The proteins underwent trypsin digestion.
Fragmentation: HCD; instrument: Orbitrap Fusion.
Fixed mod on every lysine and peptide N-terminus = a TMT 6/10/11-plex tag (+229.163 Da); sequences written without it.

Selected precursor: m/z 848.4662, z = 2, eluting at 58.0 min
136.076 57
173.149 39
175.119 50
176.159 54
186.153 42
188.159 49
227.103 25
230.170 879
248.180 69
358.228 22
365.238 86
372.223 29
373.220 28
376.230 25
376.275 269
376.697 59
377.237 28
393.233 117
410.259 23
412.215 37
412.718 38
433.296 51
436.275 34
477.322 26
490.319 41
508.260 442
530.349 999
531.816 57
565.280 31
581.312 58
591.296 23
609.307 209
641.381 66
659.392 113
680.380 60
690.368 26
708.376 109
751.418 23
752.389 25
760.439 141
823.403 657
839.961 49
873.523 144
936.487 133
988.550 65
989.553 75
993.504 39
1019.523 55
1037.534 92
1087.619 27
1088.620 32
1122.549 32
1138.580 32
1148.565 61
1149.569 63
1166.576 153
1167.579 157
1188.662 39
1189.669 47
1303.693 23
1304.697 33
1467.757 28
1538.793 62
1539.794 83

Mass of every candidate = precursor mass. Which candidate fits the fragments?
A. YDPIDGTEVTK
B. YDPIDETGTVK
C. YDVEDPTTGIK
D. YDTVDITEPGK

Chosen: D (YDTVDITEPGK).

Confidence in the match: 99%
Fragment ions: y1+ +K 376.275 | y2+ +G 433.296 | y3+ +P 530.349 | y4+ +E 659.392 | y5+ +T 760.439 | y6+ +I 873.523 | y7+ +D 988.550 | y8+ +V 1087.619 | y9+ +T 1188.662 | y10+ +D 1303.693 | b1+ +Y 393.233 | b2+ +D 508.260 | b3+ +T 609.307 | b4+ +V 708.376 | b5+ +D 823.403 | b6+ +I 936.487 | b7+ +T 1037.534 | b8+ +E 1166.576 | y4-H2O+ 641.381 | b3-H2O+ 591.296 | b4-H2O+ 690.368 | b7-H2O+ 1019.523 | b8-H2O+ 1148.565 | a1+ 365.238 | a3+ 581.312 | a4+ 680.380 | a8+ 1138.580 | EP internal 227.103 | immonium Y 136.076 | tag ion 230.170 | y7+ 13C 989.553 | y8+ 13C 1088.620 | b8-H2O+ 13C 1149.569 | b8+ 13C 1167.579 | y9+ 13C 1189.669 | y10+ 13C 1304.697